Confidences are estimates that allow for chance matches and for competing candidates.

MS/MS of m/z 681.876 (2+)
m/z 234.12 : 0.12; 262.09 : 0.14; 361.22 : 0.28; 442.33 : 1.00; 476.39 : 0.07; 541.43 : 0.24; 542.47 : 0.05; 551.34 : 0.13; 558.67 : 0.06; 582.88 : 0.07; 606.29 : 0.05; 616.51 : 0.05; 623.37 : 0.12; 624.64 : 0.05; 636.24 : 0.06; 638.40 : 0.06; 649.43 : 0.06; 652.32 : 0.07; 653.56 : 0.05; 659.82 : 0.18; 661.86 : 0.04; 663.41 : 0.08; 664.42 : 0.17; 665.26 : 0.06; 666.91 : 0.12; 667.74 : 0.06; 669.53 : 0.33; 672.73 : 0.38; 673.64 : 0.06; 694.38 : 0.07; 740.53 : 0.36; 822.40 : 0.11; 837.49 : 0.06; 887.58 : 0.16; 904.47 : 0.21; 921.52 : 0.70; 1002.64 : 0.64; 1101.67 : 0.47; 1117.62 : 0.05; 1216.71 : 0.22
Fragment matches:
442.33: y4+
541.43: y5+
669.53: y6+
740.53: y7+
887.58: y8+
1002.64: y9+
1101.67: y10+
551.34: y10++
262.09: b2+
361.22: b3+
476.39: b4+
623.37: b5+
694.38: b6+
822.40: b7+
921.52: b8+
1117.62: b10+
1216.71: b11+
606.29: b5-NH3+
904.47: b8-NH3+
234.12: a2+
672.73: precursor-H2O++
542.47: y5+ iso1
Best candidate: NFVDFAQVPVVK (secure, 99%)
Molecular formula: C65H99N15O17
Calculated mass: 1361.7343 Da
Backbone bonds with an ion: 9 of 11
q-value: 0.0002
Protein match: 3-deoxy-7-phosphoheptulonate synthase (BAE27_08060, A0A1E7YMM4)
Species: Acidithiobacillus caldus
Stretches of unproven order: N1-F2, P9-V10

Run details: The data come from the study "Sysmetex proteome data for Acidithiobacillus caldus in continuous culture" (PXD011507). Taxonomy: Acidithiobacillus caldus. Conditions of this sample: strain: DSM 8584; genome: GCF_000175575.2; setting: axenic continuous culture, 38 °C; medium: Mackintosh basal salt medium with 5 mM potassium tetrathionate, pH 2.0. The digesting enzyme was trypsin. MS instrument: LTQ Orbitrap Elite | fragmentation: CID. The fragment scans are low resolution (about ±0.5 m/z).